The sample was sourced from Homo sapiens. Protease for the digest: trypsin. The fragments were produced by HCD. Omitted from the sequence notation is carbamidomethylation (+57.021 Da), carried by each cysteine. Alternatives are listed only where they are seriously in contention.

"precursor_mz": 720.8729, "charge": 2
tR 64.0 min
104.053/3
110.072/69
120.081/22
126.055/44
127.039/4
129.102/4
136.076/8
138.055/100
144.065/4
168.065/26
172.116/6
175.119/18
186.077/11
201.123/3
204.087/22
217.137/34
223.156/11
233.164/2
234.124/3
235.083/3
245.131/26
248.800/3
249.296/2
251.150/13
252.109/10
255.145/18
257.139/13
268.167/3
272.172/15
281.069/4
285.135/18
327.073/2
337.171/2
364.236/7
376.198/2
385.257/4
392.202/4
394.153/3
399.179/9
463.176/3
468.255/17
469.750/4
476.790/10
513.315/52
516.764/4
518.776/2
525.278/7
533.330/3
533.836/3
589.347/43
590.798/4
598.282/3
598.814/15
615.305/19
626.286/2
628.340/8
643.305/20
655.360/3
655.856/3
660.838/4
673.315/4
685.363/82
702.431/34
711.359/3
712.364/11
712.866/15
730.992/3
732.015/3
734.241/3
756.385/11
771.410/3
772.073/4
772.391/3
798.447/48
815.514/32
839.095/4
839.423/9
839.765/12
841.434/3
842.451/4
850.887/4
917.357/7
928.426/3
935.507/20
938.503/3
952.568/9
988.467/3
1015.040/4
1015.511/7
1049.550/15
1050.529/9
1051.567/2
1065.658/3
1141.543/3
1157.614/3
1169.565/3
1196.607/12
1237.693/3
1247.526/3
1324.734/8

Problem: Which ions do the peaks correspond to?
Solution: y1 +R = 175.119, y2 +P = 272.172, y3 +L = 385.257, y5 +GA = 513.315, y6 +D = 628.340, y7 +G = 685.363, y8 +I = 798.447, y9 +H = 935.507, y9++ = 468.255, y10 +N = 1049.550, y10++ = 525.278, y11 +F = 1196.607, y11++ = 598.814, y12++ +L = 655.360, b2 +ML = 245.131, b3 +F = 392.202, b5 +NH = 643.305, b6 +I = 756.385, b8 +GD = 928.426, b11 +GAL = 1169.565, y2-NH3 = 255.145, y10-NH3++ = 516.764, b5-NH3 = 626.286, a2 = 217.137, a5 = 615.305, prec-NH3++ = 712.364, HI-CO internal = 223.156, HI internal = 251.150, NH internal = 252.109, FNH internal = 399.179, imm. M = 104.053, imm. H = 110.072, imm. F = 120.081, y12++ isotope = 655.856, prec-NH3++ isotope = 712.866

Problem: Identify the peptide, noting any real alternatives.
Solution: MLFNHIGDGALPR 0.99

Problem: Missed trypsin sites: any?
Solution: None.